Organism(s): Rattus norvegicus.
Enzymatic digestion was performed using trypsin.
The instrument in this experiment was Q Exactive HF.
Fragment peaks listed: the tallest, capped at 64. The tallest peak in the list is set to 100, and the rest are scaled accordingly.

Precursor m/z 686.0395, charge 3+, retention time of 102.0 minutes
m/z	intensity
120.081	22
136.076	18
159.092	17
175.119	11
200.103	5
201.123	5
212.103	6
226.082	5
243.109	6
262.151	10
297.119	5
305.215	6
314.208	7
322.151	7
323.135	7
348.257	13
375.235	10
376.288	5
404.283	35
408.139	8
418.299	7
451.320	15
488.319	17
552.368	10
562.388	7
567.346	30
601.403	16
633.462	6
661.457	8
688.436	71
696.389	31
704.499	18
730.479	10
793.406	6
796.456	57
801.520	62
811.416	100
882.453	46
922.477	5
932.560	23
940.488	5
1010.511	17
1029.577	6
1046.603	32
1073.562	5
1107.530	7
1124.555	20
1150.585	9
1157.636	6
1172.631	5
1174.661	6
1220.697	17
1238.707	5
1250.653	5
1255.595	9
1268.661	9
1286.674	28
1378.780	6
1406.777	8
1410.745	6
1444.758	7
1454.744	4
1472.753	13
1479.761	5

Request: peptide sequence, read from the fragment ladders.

The 3+ precursor at m/z 686.0395 corresponds to a neutral mass of 2055.097 Da.

y series read C-terminus first; origin at water plus a proton (19.018):
y1 175.119: +156.101 = R
y2 262.151: +87.032 = S
y3 375.235: +113.084 = L/I
y4 488.319: +113.084 = L/I
y5 601.403: +113.084 = L/I
y6 688.436: +87.033 = S
y7 801.520: +113.084 = L/I
y8 932.560: +131.040 = M
y9 1046.603: +114.043 = N
y10 1174.661: +128.058 = Q
Going from the last y ion to the whole peptide (MH+): 881.44 = a gap (residues unknown)

b-ion ladder, read starting at the N-terminus, from a single proton (1.007):
b1 404.283: +403.276 = V with the terminal +304.21
b2 567.346: +163.063 = Y
b3 696.389: +129.043 = E
b4 811.416: +115.027 = D
b5 882.453: +71.037 = A
b6 1010.511: +128.058 = Q
b7 1124.555: +114.044 = N
b8 1255.595: +131.040 = M

The matched peptide is [TMTpro]-VYEDAQNMLSILISR, calculated mass 2055.100 Da. Note that the steps do not separate L from I.

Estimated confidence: 99%
Labelled peaks: 136.076 imm. Y, 175.119 y(1)+, 200.103 internal AQ, 201.123 internal LS, 243.109 internal QN, 262.151 y(2)+, 305.215 intact tag, 314.208 internal LSI, 375.235 y(3)+, 376.288 a(1)+, 404.283 b(1)+, 408.139 internal YED, 488.319 y(4)+, 567.346 b(2)+, 601.403 y(5)+, 688.436 y(6)+, 696.389 b(3)+, 793.406 b(4)-H2O+, 801.520 y(7)+, 811.416 b(4)+, 882.453 b(5)+, 932.560 y(8)+, 1010.511 b(6)+, 1029.577 y(9)-NH3+, 1046.603 y(9)+, 1107.530 b(7)-NH3+, 1124.555 b(7)+, 1157.636 y(10)-NH3+, 1174.661 y(10)+, 1255.595 b(8)+, 1472.753 y(13)-NH3+